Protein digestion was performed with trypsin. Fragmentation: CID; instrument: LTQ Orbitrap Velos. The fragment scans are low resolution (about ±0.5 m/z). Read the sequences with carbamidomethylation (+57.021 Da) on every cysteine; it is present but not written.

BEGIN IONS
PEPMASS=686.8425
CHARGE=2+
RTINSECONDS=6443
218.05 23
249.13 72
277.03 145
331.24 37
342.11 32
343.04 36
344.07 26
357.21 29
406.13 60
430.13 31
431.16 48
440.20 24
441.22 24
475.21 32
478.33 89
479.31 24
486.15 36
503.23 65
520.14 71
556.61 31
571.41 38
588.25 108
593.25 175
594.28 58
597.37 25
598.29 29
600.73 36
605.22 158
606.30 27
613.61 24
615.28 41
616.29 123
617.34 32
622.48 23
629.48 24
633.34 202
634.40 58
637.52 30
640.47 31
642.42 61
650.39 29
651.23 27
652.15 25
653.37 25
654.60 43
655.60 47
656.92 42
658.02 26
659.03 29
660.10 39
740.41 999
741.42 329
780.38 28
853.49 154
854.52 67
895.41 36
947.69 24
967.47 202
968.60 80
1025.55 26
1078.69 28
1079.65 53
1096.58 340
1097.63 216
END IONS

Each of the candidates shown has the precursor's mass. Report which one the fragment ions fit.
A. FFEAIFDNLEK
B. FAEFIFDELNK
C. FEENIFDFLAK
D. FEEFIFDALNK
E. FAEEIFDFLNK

FEENIFDFLAK, labeled C. b and y ion matches: 6 for A, 4 for B, 15 for C, 5 for D and 2 for E.

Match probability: 0.99
Peak assignments:
* 218.05 = y2
* 331.24 = y3
* 478.33 = y4
* 593.25 = y5
* 740.41 = y6
* 853.49 = y7
* 967.47 = y8
* 1096.58 = y9
* 277.03 = b2
* 406.13 = b3
* 520.14 = b4
* 633.34 = b5
* 780.38 = b6
* 895.41 = b7
* 503.23 = b4-NH3
* 615.28 = b5-H2O
* 616.29 = b5-NH3
* 249.13 = a2
* 479.31 = y4 isotope
* 594.28 = y5 isotope
* 617.34 = b5-NH3 isotope
* 634.40 = b5 isotope
* 741.42 = y6 isotope
* 854.52 = y7 isotope
* 968.60 = y8 isotope
* 1097.63 = y9 isotope